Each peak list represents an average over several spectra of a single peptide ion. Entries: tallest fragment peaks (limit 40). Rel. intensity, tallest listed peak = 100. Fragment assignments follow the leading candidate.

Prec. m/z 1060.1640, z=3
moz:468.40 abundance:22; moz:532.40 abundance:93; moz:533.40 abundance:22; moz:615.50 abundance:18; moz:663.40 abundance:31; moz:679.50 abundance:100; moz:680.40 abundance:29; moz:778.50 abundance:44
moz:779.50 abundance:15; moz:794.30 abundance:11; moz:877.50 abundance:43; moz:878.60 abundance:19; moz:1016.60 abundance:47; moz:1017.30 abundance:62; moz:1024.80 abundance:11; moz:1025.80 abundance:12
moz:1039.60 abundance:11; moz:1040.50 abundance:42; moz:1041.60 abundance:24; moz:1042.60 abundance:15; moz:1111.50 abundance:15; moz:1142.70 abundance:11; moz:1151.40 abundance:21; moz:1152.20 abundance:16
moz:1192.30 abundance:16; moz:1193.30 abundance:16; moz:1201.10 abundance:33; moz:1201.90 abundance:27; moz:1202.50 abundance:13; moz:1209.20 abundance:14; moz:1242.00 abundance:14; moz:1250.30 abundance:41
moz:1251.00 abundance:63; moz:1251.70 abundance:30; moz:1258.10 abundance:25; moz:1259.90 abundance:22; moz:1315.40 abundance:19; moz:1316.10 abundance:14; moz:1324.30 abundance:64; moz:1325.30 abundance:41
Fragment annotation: 532.40: y4, 679.50: y5, 778.50: y6, 877.50: y7, 1040.50: y8, 1111.50: y9, 794.30: b7, 1201.10: b23(2+), 1251.00: b24(2+), 1324.30: b25(2+), 1025.80: b20-H2O(2+), 1142.70: b22-H2O(2+), 1192.30: b23-H2O(2+), 1315.40: b25-H2O(2+), 1039.60: a10, 533.40: y4 isotope, 680.40: y5 isotope, 779.50: y6 isotope, 878.60: y7 isotope, 1041.60: y8 isotope
Proposed peptide: M[Oxidation]MLTDSVSSVQIEDAASQSAAYVVM[Oxidation]PM[Oxidation]RL 50%; MM[Oxidation]LTDSVSSVQIEDAASQSAAYVVM[Oxidation]PM[Oxidation]RL 35%
Species: Escherichia coli

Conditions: Sample species: Escherichia coli. How were the ions fragmented? By CID. Fragment tolerance: 0.5 m/z.